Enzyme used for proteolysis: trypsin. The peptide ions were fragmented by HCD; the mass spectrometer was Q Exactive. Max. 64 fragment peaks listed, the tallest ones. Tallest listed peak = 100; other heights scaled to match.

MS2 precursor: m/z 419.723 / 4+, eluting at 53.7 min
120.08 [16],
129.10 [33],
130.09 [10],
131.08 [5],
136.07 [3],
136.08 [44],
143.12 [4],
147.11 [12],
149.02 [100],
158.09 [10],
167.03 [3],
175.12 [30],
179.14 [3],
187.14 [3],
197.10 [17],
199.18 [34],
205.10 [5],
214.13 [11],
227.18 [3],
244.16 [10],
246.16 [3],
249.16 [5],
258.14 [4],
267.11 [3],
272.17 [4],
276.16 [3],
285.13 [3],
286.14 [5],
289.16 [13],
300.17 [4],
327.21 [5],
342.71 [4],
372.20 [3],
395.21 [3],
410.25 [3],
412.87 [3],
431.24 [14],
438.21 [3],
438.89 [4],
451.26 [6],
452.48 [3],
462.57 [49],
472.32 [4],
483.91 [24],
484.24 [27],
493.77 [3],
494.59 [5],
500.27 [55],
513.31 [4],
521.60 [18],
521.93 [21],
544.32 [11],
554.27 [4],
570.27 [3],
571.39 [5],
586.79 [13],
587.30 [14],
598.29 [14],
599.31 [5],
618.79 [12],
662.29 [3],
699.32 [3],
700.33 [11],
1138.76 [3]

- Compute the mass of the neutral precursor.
  With 1.00728 as the proton mass, (m/z − 1.00728) × 4 = 1674.863 Da.

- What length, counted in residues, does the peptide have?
  Residues: 14.

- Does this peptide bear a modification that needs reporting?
  Yes, the peptide is modified: oxidation on M12.

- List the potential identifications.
  LLGRPTYGRPEM(+15.99)NR
Probability correct: 99%

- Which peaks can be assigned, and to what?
  immonium Y 136.08
y1-NH3 158.09
y1 175.12
a2 199.18
b2 227.18
y2 289.16
int(LGR) 327.21
y3-CH4SO 372.20
y10+++ 412.87
y7++ 438.21
y12+++ 483.91
y12+++ isotope 484.24
y13+++ 521.60
y13+++ isotope 521.93
y9++ 570.27
y10-CH4SO++ 586.79
y10-CH4SO++ isotope 587.30
y5-CH4SO 598.29
y10++ 618.79
y5 662.29

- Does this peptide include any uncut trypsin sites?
  No missed cleavages.

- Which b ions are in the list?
  b2.